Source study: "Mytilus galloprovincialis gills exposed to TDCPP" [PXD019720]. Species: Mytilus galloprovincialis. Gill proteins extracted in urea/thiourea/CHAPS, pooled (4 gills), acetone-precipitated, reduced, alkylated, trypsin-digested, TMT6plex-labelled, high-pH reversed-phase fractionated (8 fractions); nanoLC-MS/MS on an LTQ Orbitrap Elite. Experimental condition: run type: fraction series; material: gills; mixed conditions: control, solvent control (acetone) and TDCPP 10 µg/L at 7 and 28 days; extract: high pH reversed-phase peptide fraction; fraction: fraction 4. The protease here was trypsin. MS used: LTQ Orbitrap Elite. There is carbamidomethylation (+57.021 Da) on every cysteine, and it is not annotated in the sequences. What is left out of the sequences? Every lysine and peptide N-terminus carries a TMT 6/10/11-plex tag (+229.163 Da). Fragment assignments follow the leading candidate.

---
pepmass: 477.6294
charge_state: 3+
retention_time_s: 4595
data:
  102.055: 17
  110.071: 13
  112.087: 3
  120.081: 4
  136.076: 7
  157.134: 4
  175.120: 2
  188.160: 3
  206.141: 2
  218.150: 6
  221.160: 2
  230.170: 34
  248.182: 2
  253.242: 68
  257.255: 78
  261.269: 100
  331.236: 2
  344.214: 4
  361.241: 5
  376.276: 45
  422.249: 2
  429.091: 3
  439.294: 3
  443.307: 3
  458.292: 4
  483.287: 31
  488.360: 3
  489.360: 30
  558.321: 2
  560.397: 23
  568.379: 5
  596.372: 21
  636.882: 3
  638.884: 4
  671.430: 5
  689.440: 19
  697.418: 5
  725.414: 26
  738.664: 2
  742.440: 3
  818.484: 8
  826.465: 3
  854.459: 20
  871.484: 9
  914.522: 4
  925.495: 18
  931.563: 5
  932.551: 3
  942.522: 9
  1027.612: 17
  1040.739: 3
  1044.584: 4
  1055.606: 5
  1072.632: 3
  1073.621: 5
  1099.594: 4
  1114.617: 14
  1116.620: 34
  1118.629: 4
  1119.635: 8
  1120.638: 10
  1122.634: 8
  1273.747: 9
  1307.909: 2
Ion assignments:
- y1, 376.276
- y2, 489.360
- y3, 560.397
- y4, 689.440
- y5, 818.484
- y6, 931.563
- b1, 344.214
- b4, 742.440
- b5, 871.484
- b6, 942.522
- b7, 1055.606
- y4-H2O, 671.430
- b2-NH3, 483.287
- b3-NH3, 596.372
- b4-NH3, 725.414
- b5-NH3, 854.459
- b6-NH3, 925.495
- a6, 914.522
- a7, 1027.612
- E immonium, 102.055
- R-NH3 immonium, 112.087
- whole tag, 230.170
Leading candidate: NRLEEALK
Confidence in the match: firm
PTMs: only the fixed ones
Precursor error: +0.4 ppm
Explained intensity: 44%
Cleavages seen: 7 of 7
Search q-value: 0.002
Protein match: Spectrin alpha (MGAL_10B045158, A0A8B6D810)
Location: 787-794
Precursor neutral mass: 1429.866 Da
Stretches of unproven order: none